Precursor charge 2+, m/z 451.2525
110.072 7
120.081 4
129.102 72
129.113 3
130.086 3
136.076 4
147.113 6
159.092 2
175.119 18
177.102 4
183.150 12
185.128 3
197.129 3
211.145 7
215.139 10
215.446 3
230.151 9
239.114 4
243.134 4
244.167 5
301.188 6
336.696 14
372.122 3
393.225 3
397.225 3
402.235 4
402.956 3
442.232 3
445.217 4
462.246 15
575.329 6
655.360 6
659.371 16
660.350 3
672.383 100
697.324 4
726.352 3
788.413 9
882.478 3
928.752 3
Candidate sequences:
1. IEGSITGPK (0.99)
Molecular formula: C39H68N10O14; Calculated mass: 900.4916 Da; Share of listed intensity explained: 34%; Bonds covered: 6 of 8; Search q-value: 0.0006; Measured neutral mass: 900.490 Da; Stretches of unproven order: G3-I5
Annotation:
| m/z | ion |
|---|---|
| 147.113 | y1 |
| 244.167 | y2 |
| 301.188 | y3 |
| 402.235 | y4 |
| 659.371 | y7 |
| 788.413 | y8 |
| 243.134 | b2 |
| 129.102 | y1-H2O |
| 130.086 | y1-NH3 |
| 215.139 | a2 |

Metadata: organism=Sus scrofa domesticus. Proteins were digested with trypsin. Setup: Q Exactive HF, HCD.